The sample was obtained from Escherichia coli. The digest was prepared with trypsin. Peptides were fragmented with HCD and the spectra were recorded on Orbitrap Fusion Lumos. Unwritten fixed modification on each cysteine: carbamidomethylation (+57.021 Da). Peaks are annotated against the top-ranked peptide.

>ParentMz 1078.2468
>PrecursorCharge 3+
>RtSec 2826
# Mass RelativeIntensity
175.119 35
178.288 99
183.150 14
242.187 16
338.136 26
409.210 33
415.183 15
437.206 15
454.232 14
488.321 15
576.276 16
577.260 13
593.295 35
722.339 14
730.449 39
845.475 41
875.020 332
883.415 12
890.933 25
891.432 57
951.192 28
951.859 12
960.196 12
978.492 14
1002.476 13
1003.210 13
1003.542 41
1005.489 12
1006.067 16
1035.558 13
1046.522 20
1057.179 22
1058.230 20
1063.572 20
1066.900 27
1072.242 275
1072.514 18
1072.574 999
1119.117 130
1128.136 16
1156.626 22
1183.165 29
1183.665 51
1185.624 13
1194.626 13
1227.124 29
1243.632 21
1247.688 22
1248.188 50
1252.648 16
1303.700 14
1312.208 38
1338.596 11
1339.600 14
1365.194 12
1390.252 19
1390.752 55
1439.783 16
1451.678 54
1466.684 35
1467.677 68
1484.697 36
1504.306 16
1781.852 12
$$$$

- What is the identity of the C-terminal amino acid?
  Arginine, symbol R.

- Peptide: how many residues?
  Peptide length = 27 residues.

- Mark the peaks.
  175.119 y1+ | 488.321 y4+ | 730.449 y6+ | 845.475 y7+ | 1156.626 y10+ | 875.020 y15++ | 1006.067 y17++ | 1119.117 y19++ | 1183.165 y20++ | 1247.688 y21++ | 1312.208 y22++ | 1390.252 y23++ | 1439.783 y24++ | 960.196 y24+++ | 1504.306 y25++ | 1003.210 y25+++ | 1035.558 y26+++ | 454.232 b4+ | 1484.697 b12+ | 1194.626 b20++ | 1303.700 y22-NH3++ | 338.136 b3-NH3+ | 437.206 b4-NH3+ | 593.295 b5-NH3+ | 722.339 b6-NH3+ | 978.492 b8-H2O+ | 1466.684 b12-H2O+ | 1467.677 b12-NH3+ | 1185.624 b20-H2O++ | 1243.632 b21-NH3++ | 1072.242 precursor-H2O+++ | 1072.574 precursor-NH3+++ | 415.183 internal K(fo)EE | 1003.542 y25+++ M+1 | 1183.665 y20++ M+1 | 1248.188 y21++ M+1 | 1390.752 y23++ M+1

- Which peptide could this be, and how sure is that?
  {"QPEVK(fo)EEKPEFDPILLRPVDDLELTVR": "highly likely"}